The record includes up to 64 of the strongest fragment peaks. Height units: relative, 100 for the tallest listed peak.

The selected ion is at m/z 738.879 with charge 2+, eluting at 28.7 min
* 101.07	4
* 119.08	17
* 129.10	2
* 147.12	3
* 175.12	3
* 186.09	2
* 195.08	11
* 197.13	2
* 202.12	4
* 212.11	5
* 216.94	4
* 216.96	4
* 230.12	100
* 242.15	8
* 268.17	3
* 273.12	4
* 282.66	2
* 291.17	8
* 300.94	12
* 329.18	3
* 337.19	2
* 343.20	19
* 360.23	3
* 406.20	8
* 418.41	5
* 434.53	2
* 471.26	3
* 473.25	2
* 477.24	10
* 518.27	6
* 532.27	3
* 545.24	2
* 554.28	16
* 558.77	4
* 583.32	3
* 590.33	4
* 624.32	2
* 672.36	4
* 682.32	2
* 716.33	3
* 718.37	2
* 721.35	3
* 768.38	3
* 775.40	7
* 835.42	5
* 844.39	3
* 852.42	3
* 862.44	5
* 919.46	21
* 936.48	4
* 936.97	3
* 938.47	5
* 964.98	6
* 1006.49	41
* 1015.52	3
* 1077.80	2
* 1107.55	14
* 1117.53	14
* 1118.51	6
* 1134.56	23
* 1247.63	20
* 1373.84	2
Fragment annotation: 101.07 = imm. Q, 129.10 = y1-H2O, 147.12 = y1, 186.09 = int. GQ, 202.12 = a2, 212.11 = b2-H2O, 230.12 = b2, 242.15 = int. QI, 273.12 = int. QSG, 291.17 = y3, 329.18 = int. IQS, 343.20 = b3, 406.20 = y4, 471.26 = b4, 477.24 = y5, 558.77 = y12-H2O++, 590.33 = y6, 624.32 = y13++, 775.40 = y8, 862.44 = y9, 919.46 = y10, 1006.49 = y11, 1117.53 = y12-NH3, 1134.56 = y12, 1247.63 = y13
Call: TQIQSGSGQLADGSK
Conf.: 99%
Mods: none | Chemical formula: C59H101N19O25 | Bonds covered: 11 of 14 | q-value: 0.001 | Source protein: YhgE/Pip domain-containing protein (RAK27_01965, A0AAW9K0X0) | Taxon: Carnobacterium maltaromaticum

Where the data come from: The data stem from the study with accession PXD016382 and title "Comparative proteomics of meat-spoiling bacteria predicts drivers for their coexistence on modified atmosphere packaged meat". Conditions of this sample: material: bacterial cells; medium: meat simulation medium; time: exponential growth phase. The digestion used trypsin. Spectra were acquired by HCD fragmentation; the instrument was Q Exactive HF-X.